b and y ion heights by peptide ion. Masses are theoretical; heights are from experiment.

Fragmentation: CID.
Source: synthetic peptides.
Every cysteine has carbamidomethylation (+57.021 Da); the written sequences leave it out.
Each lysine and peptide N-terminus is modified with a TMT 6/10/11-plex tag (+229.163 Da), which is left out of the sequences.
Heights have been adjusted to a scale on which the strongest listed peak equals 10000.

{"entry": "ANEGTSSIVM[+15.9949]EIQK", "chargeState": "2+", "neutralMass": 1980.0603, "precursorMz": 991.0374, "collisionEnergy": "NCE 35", "peak_mz": [301.207, 376.276, 415.250, 504.334, 544.293, 601.314, 617.418, 702.362, 719.395, 746.461, 789.394, 876.426, 893.496, 992.565, 1088.578, 1105.649, 1192.681, 1235.614, 1279.713, 1364.656, 1380.761, 1437.782, 1477.741, 1566.825, 1605.799, 1680.868], "height": [1081, 5947, 3242, 5947, 8110, 1892, 7026, 3513, 811, 4866, 2974, 7026, 4055, 540, 10000, 1351, 2162, 1351, 2703, 3784, 1081, 4866, 4055, 1081, 4866, 1081], "annotation": ["b1", "y1", "b2", "y2", "b3", "b4", "y3", "b5", "y11++", "y4", "b6", "b7", "y5", "y6", "b9", "y7", "y8", "b10", "y9", "b11", "y10", "y11", "b12", "y12", "b13", "y13"]}

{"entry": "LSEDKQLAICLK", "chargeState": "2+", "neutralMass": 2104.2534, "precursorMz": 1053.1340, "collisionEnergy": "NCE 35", "peak_mz": [343.254, 376.276, 430.286, 489.360, 559.329, 580.340, 636.882, 649.390, 672.400, 674.356, 716.460, 728.942, 762.474, 773.973, 808.958, 833.512, 838.495, 865.500, 882.010, 946.596, 1031.614, 1074.654, 1159.672, 1272.756, 1343.793, 1431.912, 1456.878, 1546.939, 1616.908, 1675.982, 1729.992, 1763.014], "height": [400, 2200, 300, 1400, 900, 400, 600, 5298, 1300, 5801, 10000, 900, 3000, 1600, 1100, 3701, 500, 800, 2400, 2600, 2200, 1200, 2500, 3000, 3999, 6401, 4600, 1100, 1100, 400, 1500, 1100], "annotation": ["b1", "y1", "b2", "y2", "b3", "b6++", "b7++", "y3", "b8++", "b4", "y8++", "b9++", "y4", "y9++", "b10++", "y5", "y10++", "b11++", "y11++", "y6", "b5", "y7", "b6", "b7", "b8", "y8", "b9", "y9", "b10", "y10", "b11", "y11"]}

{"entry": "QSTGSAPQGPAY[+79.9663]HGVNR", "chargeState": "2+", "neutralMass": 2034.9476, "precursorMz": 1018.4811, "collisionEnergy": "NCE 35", "peak_mz": [358.229, 388.230, 445.261, 546.308, 582.311, 589.759, 603.330, 690.362, 717.320, 745.830, 761.399, 796.359, 825.340, 858.452, 874.404, 896.377, 931.425, 986.510, 993.430, 1043.532, 1050.452, 1140.585, 1178.510, 1211.622, 1275.563, 1346.600, 1433.632, 1454.651, 1490.654, 1591.710, 1648.732, 1678.733, 1747.800, 1861.843], "height": [1200, 300, 1899, 1400, 1801, 200, 1100, 4199, 100, 600, 8901, 300, 1300, 400, 700, 600, 900, 4399, 2000, 1400, 3401, 200, 1801, 600, 10000, 1300, 400, 700, 1100, 1100, 200, 900, 300, 600], "annotation": ["b1", "y3", "b2", "b3", "y5", "y10++", "b4", "b5", "y13++", "y14++", "b6", "b13++", "y6", "b7", "b15++", "y7", "b16++", "b8", "y8", "b9", "y9", "b10", "y10", "b11", "y11", "y12", "y13", "b12", "y14", "b13", "b14", "y16", "b15", "b16"]}

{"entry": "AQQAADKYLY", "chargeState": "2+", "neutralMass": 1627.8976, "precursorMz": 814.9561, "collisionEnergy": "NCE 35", "peak_mz": [301.207, 429.266, 557.324, 586.345, 600.827, 628.362, 667.877, 699.399, 724.419, 930.513, 1001.551, 1072.588, 1200.646, 1328.705], "height": [800, 1200, 1700, 3000, 300, 1500, 4600, 1300, 10000, 700, 900, 1200, 500, 500], "annotation": ["b1", "b2", "b3", "b7++", "y8++", "b4", "b8++", "b5", "b9++", "y5", "y6", "y7", "y8", "y9"]}

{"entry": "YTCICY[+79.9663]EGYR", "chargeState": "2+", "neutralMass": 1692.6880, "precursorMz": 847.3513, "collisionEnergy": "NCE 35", "peak_mz": [338.182, 393.234, 395.204, 494.281, 524.246, 654.312, 767.396, 927.427, 1040.391, 1170.456, 1200.421, 1299.499, 1301.469, 1356.520, 1519.584], "height": [100, 600, 900, 500, 300, 600, 10000, 800, 300, 100, 500, 900, 1000, 300, 500], "annotation": ["y2", "b1", "y3", "b2", "y4", "b3", "b4", "b5", "y7", "b6", "y8", "b7", "y9", "b8", "b9"]}

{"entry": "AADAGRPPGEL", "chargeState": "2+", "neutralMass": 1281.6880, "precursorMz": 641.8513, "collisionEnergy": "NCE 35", "peak_mz": [301.207, 372.244, 386.219, 398.719, 415.219, 434.746, 483.272, 487.271, 512.271, 558.308, 576.304, 615.330, 668.373, 725.394, 771.431, 796.431, 911.458, 982.495], "height": [900, 800, 400, 400, 400, 100, 100, 9399, 5200, 700, 2600, 500, 200, 400, 2100, 10000, 900, 1100], "annotation": ["b1", "b2", "b6++", "y8++", "y4", "b7++", "b8++", "b3", "y5", "b4", "b10++", "b5", "y6", "y7", "b6", "y8", "y9", "y10"]}

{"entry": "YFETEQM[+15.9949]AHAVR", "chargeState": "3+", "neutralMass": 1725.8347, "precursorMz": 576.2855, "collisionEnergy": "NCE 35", "peak_mz": [175.119, 241.645, 274.187, 277.164, 345.224, 350.682, 393.234, 414.711, 479.232, 482.283, 529.756, 540.302, 553.320, 669.345, 691.816, 700.356, 727.335, 770.392, 776.869, 828.414, 899.435, 1027.493, 1245.566], "height": [1538, 2307, 1538, 769, 5386, 1538, 769, 2307, 1538, 10000, 3845, 3076, 9229, 9229, 3845, 4614, 3845, 5386, 6924, 2307, 7690, 2307, 769], "annotation": ["y1", "y4++", "y2", "y5++", "y3", "y6++", "b1", "y7++", "y8++", "y4", "y9++", "b2", "y5", "b3", "b9++", "y6", "b10++", "b4", "b11++", "y7", "b5", "b6", "b8"]}

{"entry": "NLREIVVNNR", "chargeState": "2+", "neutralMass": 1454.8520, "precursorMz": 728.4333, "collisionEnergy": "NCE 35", "peak_mz": [289.162, 344.213, 357.716, 403.205, 428.266, 457.297, 477.800, 500.288, 502.273, 527.335, 556.830, 584.356, 601.342, 613.398, 641.377, 714.426, 742.441, 843.468, 855.525, 954.593, 999.569, 1053.662, 1112.653, 1167.705, 1281.748], "height": [1290, 3225, 968, 1290, 645, 1936, 2581, 968, 1613, 2258, 2903, 2903, 2258, 4839, 6450, 10000, 3547, 5806, 2258, 3225, 323, 3547, 968, 3872, 8711], "annotation": ["y2", "b1", "y6++", "y3", "b5++", "b2", "b6++", "y8++", "y4", "b7++", "y9++", "b8++", "y5", "b3", "b9++", "y6", "b4", "y7", "b5", "b6", "y8", "b7", "y9", "b8", "b9"]}

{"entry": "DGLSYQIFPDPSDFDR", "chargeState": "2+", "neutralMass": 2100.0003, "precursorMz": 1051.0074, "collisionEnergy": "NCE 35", "peak_mz": [345.197, 437.214, 515.303, 552.241, 602.335, 639.273, 736.326, 765.398, 850.402, 851.353, 878.912, 893.457, 948.406, 1006.541, 1095.474, 1153.609, 1208.558, 1365.689, 1499.680, 1586.712, 1664.801, 1756.818, 1926.896], "height": [400, 1000, 200, 100, 200, 100, 10000, 300, 100, 200, 100, 1300, 1000, 2500, 700, 1801, 300, 9399, 200, 300, 600, 500, 600], "annotation": ["b1", "y3", "b3", "y4", "b4", "y5", "y6", "b5", "y14++", "y7", "y15++", "b6", "y8", "b7", "y9", "b8", "y10", "b10", "y12", "y13", "b13", "y15", "b15"]}

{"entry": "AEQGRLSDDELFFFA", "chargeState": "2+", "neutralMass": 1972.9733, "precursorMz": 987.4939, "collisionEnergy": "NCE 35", "peak_mz": [301.207, 430.250, 486.277, 531.260, 543.791, 558.308, 601.304, 615.330, 644.344, 665.825, 708.843, 722.367, 771.431, 773.387, 795.902, 837.394, 869.436, 884.515, 888.414, 942.970, 971.547, 1086.574, 1090.473, 1201.601, 1203.557, 1330.644, 1416.679, 1443.728, 1544.738, 1590.796, 1673.781, 1737.865], "height": [300, 800, 300, 200, 7300, 400, 5801, 300, 100, 1899, 800, 2000, 800, 600, 6802, 300, 10000, 800, 600, 7100, 600, 4600, 200, 1801, 200, 400, 200, 500, 200, 500, 200, 200], "annotation": ["b1", "b2", "b7++", "y4", "b8++", "b3", "b9++", "b4", "y5", "b10++", "y12++", "b11++", "b5", "y6", "b12++", "y14++", "b13++", "b6", "y7", "b14++", "b7", "b8", "y9", "b9", "y10", "b10", "y12", "b11", "y13", "b12", "y14", "b13"]}

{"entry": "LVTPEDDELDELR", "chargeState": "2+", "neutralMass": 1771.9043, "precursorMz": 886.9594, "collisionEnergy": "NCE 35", "peak_mz": [288.203, 343.254, 417.246, 442.323, 532.273, 543.370, 615.778, 645.357, 666.302, 715.836, 769.466, 774.399, 889.426, 999.520, 1004.453, 1128.562, 1133.496, 1230.548, 1241.646, 1331.596, 1356.673, 1430.665, 1485.716, 1598.800], "height": [2200, 4800, 4299, 6099, 400, 7500, 200, 2700, 100, 100, 2000, 8999, 900, 6602, 1801, 2600, 500, 10000, 1000, 5098, 5400, 4800, 2400, 900], "annotation": ["y2", "b1", "y3", "b2", "y4", "b3", "y10++", "y5", "y11++", "y12++", "b5", "y6", "y7", "b7", "y8", "b8", "y9", "y10", "b9", "y11", "b10", "y12", "b11", "b12"]}

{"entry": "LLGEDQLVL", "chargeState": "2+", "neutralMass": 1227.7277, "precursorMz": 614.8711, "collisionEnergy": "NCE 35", "peak_mz": [231.170, 885.488, 998.572], "height": [1111, 3332, 10000], "annotation": ["y2", "b6", "b7"]}